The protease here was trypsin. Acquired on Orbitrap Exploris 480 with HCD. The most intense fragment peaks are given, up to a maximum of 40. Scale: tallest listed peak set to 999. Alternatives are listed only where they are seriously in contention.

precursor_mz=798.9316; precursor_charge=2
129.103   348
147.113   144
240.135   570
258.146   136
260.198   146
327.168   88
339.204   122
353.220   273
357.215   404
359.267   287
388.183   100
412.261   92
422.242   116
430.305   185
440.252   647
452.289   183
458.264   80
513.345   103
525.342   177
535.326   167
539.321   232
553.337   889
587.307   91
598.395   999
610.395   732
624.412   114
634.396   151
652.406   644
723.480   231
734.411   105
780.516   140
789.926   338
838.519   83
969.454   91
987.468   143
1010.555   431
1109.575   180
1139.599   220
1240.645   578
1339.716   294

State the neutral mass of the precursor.
1595.849 Da, obtained as 2 × (m/z − 1.00728).

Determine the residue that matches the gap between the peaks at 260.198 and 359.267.
Delta = 99.069; match: valine (V) (residue mass 99.068).

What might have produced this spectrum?
EKVTEGDDLPPGVIK (99%)

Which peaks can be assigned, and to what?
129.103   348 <y1-H2O>
147.113   144 <y1>
240.135   570 <b2-H2O>
258.146   136 <b2>
260.198   146 <y2>
327.168   88 <?>
339.204   122 <b3-H2O>
353.220   273 <?>
357.215   404 <b3>
359.267   287 <y3>
388.183   100 <?>
412.261   92 <?>
422.242   116 <?>
430.305   185 <?>
440.252   647 <b4-H2O>
452.289   183 <?>
458.264   80 <b4>
513.345   103 <y5>
525.342   177 <?>
535.326   167 <?>
539.321   232 <?>
553.337   889 <?>
587.307   91 <b5>
598.395   999 <?>
610.395   732 <y6>
624.412   114 <?>
634.396   151 <?>
652.406   644 <?>
723.480   231 <y7>
734.411   105 <y14++>
780.516   140 <?>
789.926   338 <prec-H2O++>
838.519   83 <?>
969.454   91 <b9-H2O>
987.468   143 <b9>
1010.555   431 <y10>
1109.575   180 <?>
1139.599   220 <y11>
1240.645   578 <y12>
1339.716   294 <y13>